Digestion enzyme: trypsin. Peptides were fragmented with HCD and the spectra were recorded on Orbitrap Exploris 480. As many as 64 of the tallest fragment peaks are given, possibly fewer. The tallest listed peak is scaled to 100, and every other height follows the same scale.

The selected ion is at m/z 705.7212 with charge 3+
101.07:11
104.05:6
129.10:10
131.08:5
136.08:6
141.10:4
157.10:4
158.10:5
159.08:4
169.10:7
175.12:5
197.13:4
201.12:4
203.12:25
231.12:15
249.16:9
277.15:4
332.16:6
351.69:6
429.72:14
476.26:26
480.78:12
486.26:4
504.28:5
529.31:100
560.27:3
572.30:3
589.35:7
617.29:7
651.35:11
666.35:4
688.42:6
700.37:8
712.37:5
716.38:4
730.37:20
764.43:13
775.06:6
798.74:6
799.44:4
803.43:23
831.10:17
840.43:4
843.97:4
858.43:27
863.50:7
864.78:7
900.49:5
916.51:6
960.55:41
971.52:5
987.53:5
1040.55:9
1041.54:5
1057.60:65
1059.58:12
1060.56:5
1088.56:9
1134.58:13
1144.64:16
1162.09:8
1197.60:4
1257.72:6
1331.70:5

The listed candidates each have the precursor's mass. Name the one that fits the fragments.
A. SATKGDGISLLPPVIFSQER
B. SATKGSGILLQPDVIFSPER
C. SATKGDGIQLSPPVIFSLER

C, that is, SATKGDGIQLSPPVIFSLER. Matched b and y ions stand at 5 for A, 3 for B and 19 for C.

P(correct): 99%
Fragment matches:
immonium Q	101.07
a2	131.08
b2	159.08
y1	175.12
int PV	197.13
int LS	201.12
b9++	429.72
y8++	480.78
b10++	486.26
y4	504.28
y9++	529.31
b6	560.27
b7	617.29
y5	651.35
b8-H2O	712.37
b8	730.37
y6	764.43
b9-H2O	840.43
b9	858.43
y7	863.50
y8	960.55
b10	971.52
y9	1057.60
y10	1144.64
y11	1257.72